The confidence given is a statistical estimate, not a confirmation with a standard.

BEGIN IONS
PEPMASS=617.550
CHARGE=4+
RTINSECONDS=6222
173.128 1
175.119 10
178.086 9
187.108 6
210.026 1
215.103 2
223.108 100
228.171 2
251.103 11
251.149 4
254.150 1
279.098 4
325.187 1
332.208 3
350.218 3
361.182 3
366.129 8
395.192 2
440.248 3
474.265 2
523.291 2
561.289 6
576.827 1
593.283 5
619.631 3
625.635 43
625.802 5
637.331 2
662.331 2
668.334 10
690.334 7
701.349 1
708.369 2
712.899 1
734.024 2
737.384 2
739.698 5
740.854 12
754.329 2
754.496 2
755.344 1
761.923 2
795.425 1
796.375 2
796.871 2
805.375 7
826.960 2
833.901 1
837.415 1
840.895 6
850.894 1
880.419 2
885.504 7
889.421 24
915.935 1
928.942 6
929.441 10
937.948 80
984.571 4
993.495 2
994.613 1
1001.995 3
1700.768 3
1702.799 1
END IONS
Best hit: SYDVKPPAETEEQREAYLADR, probability 99%
Molecular formula: C106H163N29O39
Calculated mass: 2466.1663 Da
Intensity explained: 82%
Backbone bonds with an ion: 15 of 20
Taxon: Staphylococcus aureus
Observed mass: 2466.171 Da
Order not shown by the fragments: S1-Y2, T10-E12, Q13-R14, A19-D20
Interpreted peaks: 223.108: a2 | 937.948: y16^2 | 625.635: y16^3 | 889.421: y15^2 | 740.854: y12^2 | 251.103: b2 | 175.119: y1 | 668.334: y17^3 | 929.441: y16-17^2 | 366.129: b3 | 805.375: y13^2 | 840.895: y14^2 | 928.942: y16-18^2 | 561.289: y9^2 | 187.108: internal DV-28 | 739.698: y19^3 | 279.098: internal YD | 1001.995: y17^2 | 361.182: y3 | 440.248: internal DVKP | 474.265: y4 | 228.171: internal VK | 796.871: y13-17^2 | 637.331: y5 | 395.192: internal PPAE | 880.419: b15^2 | 708.369: y6 | 215.103: internal DV | 796.375: y13-18^2 | 701.349: y18^3 | 837.415: y7 | 915.935: b16^2

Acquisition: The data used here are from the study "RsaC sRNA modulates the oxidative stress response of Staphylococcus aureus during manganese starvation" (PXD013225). The material is from Staphylococcus aureus. Sample conditions: material: cytoplasmic proteins; method: label-free nanoLC-MS/MS. Protease for the digest: trypsin.